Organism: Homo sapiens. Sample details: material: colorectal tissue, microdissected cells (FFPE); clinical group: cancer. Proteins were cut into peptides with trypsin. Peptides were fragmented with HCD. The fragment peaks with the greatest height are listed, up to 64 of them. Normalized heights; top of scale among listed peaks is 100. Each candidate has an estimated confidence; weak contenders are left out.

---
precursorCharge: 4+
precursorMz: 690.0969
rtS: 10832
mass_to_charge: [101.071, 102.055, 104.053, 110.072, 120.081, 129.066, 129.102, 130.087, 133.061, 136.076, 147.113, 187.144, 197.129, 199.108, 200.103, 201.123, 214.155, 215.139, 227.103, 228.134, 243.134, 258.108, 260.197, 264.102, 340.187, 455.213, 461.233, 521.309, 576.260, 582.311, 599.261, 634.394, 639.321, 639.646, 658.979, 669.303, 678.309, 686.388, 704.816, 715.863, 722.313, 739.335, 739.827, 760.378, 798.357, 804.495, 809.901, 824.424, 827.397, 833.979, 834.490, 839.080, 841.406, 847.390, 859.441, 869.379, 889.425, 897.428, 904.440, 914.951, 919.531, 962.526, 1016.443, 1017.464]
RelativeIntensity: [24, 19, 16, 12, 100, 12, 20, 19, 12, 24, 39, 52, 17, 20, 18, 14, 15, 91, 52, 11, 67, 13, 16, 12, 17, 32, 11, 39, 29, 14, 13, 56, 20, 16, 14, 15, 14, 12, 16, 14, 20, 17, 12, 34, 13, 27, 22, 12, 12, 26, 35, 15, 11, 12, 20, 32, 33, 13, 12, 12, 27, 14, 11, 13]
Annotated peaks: [(101.071, "imm(Q)"), (102.055, "imm(E)"), (110.072, "imm(H)"), (120.081, "imm(F)"), (129.102, "y_1-H2O+"), (130.087, "y_1-NH3+"), (147.113, "y_1+"), (199.108, "int EP-CO"), (200.103, "int AQ"), (201.123, "int VT"), (215.139, "a_2+"), (227.103, "int EP"), (228.134, "int QV"), (243.134, "b_2+"), (260.197, "y_2+"), (340.187, "b_3+"), (455.213, "int PELD"), (521.309, "y_4+"), (582.311, "b_5+"), (634.394, "y_5+"), (715.863, "y_13++"), (804.495, "y_7+"), (809.901, "y_15++"), (839.080, "y_24+++"), (841.406, "b_8+"), (859.441, "y_16++"), (914.951, "y_17-NH3++"), (919.531, "y_8+")]
Putative peptide: IEPELDGSAQVTSHDASTN[Deamidated]GLINFIK 99%
Calculated monoisotopic mass: 2756.3505 Da | Explained intensity: 56% | Protein match: Glucose-6-phosphate isomerase (GPI, P06744) | Taxon: Homo sapiens | Precursor neutral mass: 2756.358 Da | Order not fixed by the main ion series: I1-E2, E4-L5, D6-S8, A9-Q10, T12-S13, H14-T18, G20-L21, N23-F24